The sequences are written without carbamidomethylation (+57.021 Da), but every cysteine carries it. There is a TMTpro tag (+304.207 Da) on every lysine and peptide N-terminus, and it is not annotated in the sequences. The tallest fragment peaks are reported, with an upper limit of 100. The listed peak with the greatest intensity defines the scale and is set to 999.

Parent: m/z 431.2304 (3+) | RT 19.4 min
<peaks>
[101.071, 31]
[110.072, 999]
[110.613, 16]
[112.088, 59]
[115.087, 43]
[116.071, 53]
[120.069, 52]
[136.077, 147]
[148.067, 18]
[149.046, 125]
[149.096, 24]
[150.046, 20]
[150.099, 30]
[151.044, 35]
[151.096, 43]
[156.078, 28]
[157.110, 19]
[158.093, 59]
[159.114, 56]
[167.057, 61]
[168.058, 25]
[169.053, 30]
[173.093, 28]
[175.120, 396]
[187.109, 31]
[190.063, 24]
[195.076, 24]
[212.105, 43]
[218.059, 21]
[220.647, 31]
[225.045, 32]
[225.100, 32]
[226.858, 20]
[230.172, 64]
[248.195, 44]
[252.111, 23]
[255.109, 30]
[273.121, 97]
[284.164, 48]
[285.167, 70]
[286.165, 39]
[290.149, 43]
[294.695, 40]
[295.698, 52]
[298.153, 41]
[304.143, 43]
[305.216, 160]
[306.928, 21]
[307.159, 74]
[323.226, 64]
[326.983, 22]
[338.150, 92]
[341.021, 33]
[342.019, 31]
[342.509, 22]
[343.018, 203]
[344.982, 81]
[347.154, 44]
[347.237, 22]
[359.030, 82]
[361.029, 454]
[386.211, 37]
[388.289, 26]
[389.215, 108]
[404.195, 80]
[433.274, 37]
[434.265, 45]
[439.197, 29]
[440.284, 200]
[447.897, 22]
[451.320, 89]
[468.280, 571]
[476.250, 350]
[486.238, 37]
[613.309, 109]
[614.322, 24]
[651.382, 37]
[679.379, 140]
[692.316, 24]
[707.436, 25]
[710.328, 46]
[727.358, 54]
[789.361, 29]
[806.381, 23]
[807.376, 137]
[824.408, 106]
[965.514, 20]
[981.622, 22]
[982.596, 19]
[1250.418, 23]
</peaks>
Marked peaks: 175.120: y1, 290.149: y2, 389.215: y3, 476.250: y4, 613.309: y5, 307.159: y5^2, 727.358: y6, 824.408: y7, 468.280: b1, 679.379: b3, 157.110: y1-H2O, 158.093: y1-NH3, 273.121: y2-NH3, 298.153: y5-H2O^2, 710.328: y6-NH3, 807.376: y7-NH3, 404.195: y7-NH3^2, 440.284: a1, 651.382: a3, 159.114: internal SV-CO, 187.109: internal SV, 212.105: internal PN, 225.100: internal HS, 252.111: internal NH, 439.197: internal HSVD, 110.072: imm(H), 112.088: imm(R-NH3), 136.077: imm(Y), 305.216: tag ion
Candidate sequences:
- YPNHSVDR - high, 99%
Mods: only the fixed ones
Elemental formula: C50[13C]7H87N15[15N]2O17
Matched intensity: 59%
Bond coverage: 7 of 7
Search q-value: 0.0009
Protein's organism: Mus musculus
Neutral mass: 1290.669 Da
Order not fixed by the main ion series: none

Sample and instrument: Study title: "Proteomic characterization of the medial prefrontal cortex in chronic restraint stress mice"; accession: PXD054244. The sample material stems from Mus musculus. Experimental condition: material: medial prefrontal cortex. Proteolysis was carried out with trypsin. The mass spectrometer was Orbitrap Fusion Lumos.